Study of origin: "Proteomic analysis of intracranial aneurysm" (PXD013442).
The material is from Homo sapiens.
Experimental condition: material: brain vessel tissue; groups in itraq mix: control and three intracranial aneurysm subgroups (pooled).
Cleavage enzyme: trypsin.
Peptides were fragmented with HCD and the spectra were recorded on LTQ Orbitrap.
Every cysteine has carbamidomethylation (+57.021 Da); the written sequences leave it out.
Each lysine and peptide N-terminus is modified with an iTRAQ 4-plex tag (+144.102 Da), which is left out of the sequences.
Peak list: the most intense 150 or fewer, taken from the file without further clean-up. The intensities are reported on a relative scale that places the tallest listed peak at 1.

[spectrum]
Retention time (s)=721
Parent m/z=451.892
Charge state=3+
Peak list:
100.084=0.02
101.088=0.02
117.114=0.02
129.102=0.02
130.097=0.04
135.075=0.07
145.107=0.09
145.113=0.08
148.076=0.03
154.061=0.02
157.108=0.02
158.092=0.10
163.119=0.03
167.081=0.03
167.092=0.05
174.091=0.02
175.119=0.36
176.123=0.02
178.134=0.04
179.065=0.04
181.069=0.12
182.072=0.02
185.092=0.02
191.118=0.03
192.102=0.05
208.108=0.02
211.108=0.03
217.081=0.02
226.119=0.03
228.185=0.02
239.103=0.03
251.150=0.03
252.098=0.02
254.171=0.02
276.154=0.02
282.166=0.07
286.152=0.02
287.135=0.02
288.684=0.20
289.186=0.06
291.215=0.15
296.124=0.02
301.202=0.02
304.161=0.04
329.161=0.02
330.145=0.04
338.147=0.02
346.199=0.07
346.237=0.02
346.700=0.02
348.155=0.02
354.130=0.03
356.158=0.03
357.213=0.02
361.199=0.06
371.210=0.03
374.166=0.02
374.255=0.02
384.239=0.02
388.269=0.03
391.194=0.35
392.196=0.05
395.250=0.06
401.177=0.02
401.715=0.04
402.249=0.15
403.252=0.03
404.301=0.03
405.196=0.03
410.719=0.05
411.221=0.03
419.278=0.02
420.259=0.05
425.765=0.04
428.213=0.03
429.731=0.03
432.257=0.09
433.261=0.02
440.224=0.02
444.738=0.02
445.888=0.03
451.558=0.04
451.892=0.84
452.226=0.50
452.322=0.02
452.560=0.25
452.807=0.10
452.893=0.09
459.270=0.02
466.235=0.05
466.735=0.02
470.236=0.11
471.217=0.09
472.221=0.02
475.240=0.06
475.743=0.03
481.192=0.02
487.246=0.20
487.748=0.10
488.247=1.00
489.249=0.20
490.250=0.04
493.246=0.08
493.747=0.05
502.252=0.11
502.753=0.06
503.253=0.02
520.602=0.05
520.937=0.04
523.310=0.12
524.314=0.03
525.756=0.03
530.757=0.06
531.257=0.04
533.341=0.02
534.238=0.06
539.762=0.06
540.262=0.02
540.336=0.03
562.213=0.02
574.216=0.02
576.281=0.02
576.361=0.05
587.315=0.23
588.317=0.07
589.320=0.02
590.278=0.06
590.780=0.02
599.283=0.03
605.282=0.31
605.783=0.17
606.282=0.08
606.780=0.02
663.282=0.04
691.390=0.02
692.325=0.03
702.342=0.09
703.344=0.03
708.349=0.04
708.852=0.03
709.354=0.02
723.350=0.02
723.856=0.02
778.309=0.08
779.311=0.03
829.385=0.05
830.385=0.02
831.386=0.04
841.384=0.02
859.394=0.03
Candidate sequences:
* MEEEDKER: 0.99
PTMs: only the fixed ones; Elemental formula: C49[13C]6H92N14[15N]2O21S; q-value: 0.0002; Species: Homo sapiens; Measured neutral mass: 1352.654 Da; Residues the ladder does not order: none
Peak annotations: y(1) +R = 175.119, y(2) +E = 304.161, y(3) +K = 576.361, y(3)(2+) = 288.684, y(4) +D = 691.390, y(4)(2+) = 346.199, y(5)(2+) +E = 410.719, y(6)(2+) +E = 475.240, y(7)(2+) +E = 539.762, b(1) +M = 276.154, b(2) +E = 405.196, b(3) +E = 534.238, b(4) +E = 663.282, b(5) +D = 778.309, b(6)(2+) +K = 525.756, b(7)(2+) +E = 590.278, y(1)-18 = 157.108, y(1)-17 = 158.092, y(2)-18 = 286.152, y(2)-17 = 287.135, y(5)-18(2+) = 401.715, y(6)-18(2+) = 466.235, y(7)-18(2+) = 530.757, p-18(3+) = 445.888, p(3+) = 451.892, reporter = 117.114, y(1) M+1 = 176.123, y(3)(2+) M+1 = 289.186, y(4)(2+) M+1 = 346.700, y(5)(2+) M+1 = 411.221, p(3+) M+1 = 452.226, p(3+) M+2 = 452.560, p(3+) M+3 = 452.893, y(6)-18(2+) M+1 = 466.735, y(6)(2+) M+1 = 475.743, y(7)-18(2+) M+1 = 531.257, y(7)(2+) M+1 = 540.262, b(7)(2+) M+1 = 590.780, b(5) M+1 = 779.311